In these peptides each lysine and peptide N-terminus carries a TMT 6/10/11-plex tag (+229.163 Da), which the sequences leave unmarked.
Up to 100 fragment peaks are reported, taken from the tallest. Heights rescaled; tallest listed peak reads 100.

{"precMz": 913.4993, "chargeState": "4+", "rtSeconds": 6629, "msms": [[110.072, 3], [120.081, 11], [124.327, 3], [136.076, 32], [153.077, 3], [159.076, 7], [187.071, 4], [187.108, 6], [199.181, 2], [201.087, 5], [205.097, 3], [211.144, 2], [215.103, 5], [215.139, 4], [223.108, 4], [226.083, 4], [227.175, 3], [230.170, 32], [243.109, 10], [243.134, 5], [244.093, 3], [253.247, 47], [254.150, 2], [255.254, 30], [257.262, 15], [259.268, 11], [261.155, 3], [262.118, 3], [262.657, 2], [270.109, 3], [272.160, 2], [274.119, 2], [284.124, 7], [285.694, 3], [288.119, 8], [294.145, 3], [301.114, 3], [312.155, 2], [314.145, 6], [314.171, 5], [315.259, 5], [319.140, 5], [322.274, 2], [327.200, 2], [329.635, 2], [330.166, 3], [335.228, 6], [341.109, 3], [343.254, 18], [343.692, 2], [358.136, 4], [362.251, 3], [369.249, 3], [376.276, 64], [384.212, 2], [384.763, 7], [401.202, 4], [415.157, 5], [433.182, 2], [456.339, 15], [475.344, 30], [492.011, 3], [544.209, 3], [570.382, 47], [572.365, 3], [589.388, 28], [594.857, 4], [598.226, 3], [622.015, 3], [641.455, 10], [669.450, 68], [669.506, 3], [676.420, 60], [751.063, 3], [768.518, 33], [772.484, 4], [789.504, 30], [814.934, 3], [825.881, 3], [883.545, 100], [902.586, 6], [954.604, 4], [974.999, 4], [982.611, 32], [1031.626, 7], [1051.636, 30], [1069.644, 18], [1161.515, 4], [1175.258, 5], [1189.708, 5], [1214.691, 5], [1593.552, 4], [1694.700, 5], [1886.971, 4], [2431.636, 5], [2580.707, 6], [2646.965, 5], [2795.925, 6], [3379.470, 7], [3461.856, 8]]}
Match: ILNVVDVSYGGENGFNQAIELSAEILSNVK
Confidence: near certain, 99%
Elemental formula: C157[13C]8H266N38[15N]2O52
Calculated mass: 3649.9609 Da
Error: +2.0 ppm
Intensity explained: 75%
Cleavages seen: 16 of 29
Precursor neutral mass: 3649.968 Da
Peaks accounted for:
- 376.276: y1
- 475.344: y2
- 589.388: y3
- 676.420: y4
- 789.504: y5
- 902.586: y6
- 1031.626: y7
- 1189.708: y9
- 343.254: b1
- 456.339: b2
- 570.382: b3
- 669.450: b4
- 768.518: b5
- 883.545: b6
- 982.611: b7
- 1069.644: b8
- 572.365: y3-NH3
- 772.484: y5-NH3
- 1051.636: b8-H2O
- 1214.691: b9-H2O
- 315.259: a1
- 641.455: a4
- 159.076: internal-SA
- 187.071: internal-GE
- 187.108: internal-VS
- 199.181: internal-IL-CO
- 201.087: internal-AE
- 205.097: internal-GF
- 215.103: internal-VD
- 215.139: internal-IE-CO
- 226.083: internal-EN-H2O
- 227.175: internal-IL
- 243.109: internal-NQ
- 243.134: internal-IE
- 244.093: internal-EN
- 254.150: internal-LSA-H2O
- 262.118: internal-FN
- 270.109: internal-SAE-H2O
- 272.160: internal-LSA
- 288.119: internal-SAE
- 301.114: internal-GEN
- 312.155: internal-ELS-H2O
- 314.145: internal-NQA
- 314.171: internal-VVD
- 319.140: internal-NGF
- 327.200: internal-LNV
- 330.166: internal-ELS
- 358.136: internal-GGEN
- 401.202: internal-VDVS
- 433.182: internal-NGFN
- 120.081: imm(F)
- 136.076: imm(Y)
- 230.170: intact tag

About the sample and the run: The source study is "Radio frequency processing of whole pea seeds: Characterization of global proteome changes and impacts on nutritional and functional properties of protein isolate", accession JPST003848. Organism: Lathyrus oleraceus subsp. oleraceus. Experimental condition: material: seed protein isolate. Peptides were produced with trypsin as the protease. Instrument | Q Exactive.